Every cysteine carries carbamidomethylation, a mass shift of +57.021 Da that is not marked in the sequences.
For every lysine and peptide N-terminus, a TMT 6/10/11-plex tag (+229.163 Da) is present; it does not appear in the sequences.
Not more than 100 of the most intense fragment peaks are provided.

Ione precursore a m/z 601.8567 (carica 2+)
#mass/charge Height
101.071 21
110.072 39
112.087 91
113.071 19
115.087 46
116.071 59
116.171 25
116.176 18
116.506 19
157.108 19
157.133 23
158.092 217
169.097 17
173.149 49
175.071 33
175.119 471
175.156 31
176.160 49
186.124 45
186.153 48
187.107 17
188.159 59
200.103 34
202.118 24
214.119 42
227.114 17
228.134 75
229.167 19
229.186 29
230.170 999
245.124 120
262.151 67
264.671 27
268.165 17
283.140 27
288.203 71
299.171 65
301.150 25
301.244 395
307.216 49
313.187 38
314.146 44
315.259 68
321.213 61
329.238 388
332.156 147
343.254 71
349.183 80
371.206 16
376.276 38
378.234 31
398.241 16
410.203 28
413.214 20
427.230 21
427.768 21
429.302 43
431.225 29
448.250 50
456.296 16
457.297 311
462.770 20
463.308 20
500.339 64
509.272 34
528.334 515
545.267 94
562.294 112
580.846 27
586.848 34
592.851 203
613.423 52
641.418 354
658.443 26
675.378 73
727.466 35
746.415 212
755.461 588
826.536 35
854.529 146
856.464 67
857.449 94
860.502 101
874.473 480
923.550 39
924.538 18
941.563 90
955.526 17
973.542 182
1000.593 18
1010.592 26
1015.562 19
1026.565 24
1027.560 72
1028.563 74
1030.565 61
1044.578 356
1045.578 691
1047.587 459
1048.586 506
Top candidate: VQAINVSSR
Estimated probability: 99%
Next best: n/a
Modified residues: only the fixed ones
Chemical formula: C48[13C]4H92N15[15N]O16
Calculated mass: 1201.6982 Da
Precursor mass error: +0.6 ppm
Intensity explained: 65%
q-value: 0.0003
Observed mass: 1201.699 Da
Stretches of unproven order: none
Assigned peaks: {"intact tag": 230.170, "b5": 755.461, "b3": 528.334, "y8": 874.473, "y1": 175.119, "a1": 301.244, "b1": 329.238, "b4": 641.418, "b2": 457.297, "y1-NH3": 158.092, "y7": 746.415, "parent-H2O++": 592.851, "y3-NH3": 332.156, "b6": 854.529, "y2-NH3": 245.124, "y5": 562.294, "y8-NH3": 857.449, "y5-NH3": 545.267, "immonium R-NH3": 112.087, "b7": 941.563, "y3": 349.183, "internal IN": 228.134, "y6": 675.378, "y8-H2O": 856.464, "y2": 262.151, "internal AIN": 299.171, "a3": 500.339, "a4": 613.423, "y4": 448.250, "internal NV-CO": 186.124, "a2": 429.302, "internal NV": 214.119, "b7-H2O": 923.550, "internal QAI": 313.187, "a6": 826.536, "a5": 727.466, "internal QA": 200.103, "internal SS": 175.071, "y4-NH3": 431.225, "internal NVS-H2O": 283.140, "b8-H2O": 1010.592, "internal NVS": 301.150, "immonium Q": 101.071, "internal QAIN": 427.230, "y1-H2O": 157.108, "b7-NH3": 924.538, "internal VS-H2O": 169.097, "internal VS": 187.107, "internal AINV": 398.241}

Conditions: Taxonomy: Rattus norvegicus. Digestion enzyme: trypsin. Spectra from Q Exactive, fragmentation method HCD.